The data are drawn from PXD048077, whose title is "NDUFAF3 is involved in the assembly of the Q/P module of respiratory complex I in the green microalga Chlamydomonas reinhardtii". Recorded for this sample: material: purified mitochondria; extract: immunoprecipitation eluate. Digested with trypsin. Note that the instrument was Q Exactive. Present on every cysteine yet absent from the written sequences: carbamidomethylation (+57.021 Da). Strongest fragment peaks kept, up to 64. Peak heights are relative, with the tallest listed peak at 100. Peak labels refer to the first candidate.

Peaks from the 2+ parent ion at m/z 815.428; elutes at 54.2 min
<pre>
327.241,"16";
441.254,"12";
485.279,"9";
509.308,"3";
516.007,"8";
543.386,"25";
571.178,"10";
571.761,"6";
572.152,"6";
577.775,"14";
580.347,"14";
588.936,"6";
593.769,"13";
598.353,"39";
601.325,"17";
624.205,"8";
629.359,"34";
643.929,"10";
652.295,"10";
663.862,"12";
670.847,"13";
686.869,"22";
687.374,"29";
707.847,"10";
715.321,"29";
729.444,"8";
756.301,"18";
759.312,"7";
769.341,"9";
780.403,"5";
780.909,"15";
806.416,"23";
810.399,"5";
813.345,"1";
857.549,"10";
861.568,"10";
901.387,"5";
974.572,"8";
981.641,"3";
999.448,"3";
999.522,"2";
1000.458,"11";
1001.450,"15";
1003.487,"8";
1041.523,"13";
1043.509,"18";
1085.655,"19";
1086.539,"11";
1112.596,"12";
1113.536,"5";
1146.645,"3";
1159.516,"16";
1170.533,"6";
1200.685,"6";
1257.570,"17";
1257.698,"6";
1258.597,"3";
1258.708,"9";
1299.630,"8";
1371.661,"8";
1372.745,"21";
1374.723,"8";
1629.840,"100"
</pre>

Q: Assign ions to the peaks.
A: precursor (1629.84), y12^2 (629.36), y13^2 isotope (687.37), y5 (543.39), precursor-H2O^2 (806.42), y13^2 (686.87), y13 (1372.75), y10 (1085.66), b12 (1257.57), y8 (857.55), y12 isotope (1258.71), y7 (729.44), y11 (1200.69), y12 (1257.70), b8 (901.39)

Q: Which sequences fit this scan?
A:
1) AWN(deam)GDDIKDAAVLIK | very strong, 99%

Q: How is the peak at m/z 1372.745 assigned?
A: The peak at m/z 1372.745 is the ion y13, which here means the last 13 residues (NGDDIKDAAVLIK), charge 1+.

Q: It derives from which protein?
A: Aconitate hydratase, mitochondrial (CHLRE_01g042750v5, A0A2K3E7I5), residues 617 to 631.

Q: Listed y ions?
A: y5, y7, y8, y10, y11, y12 and y13.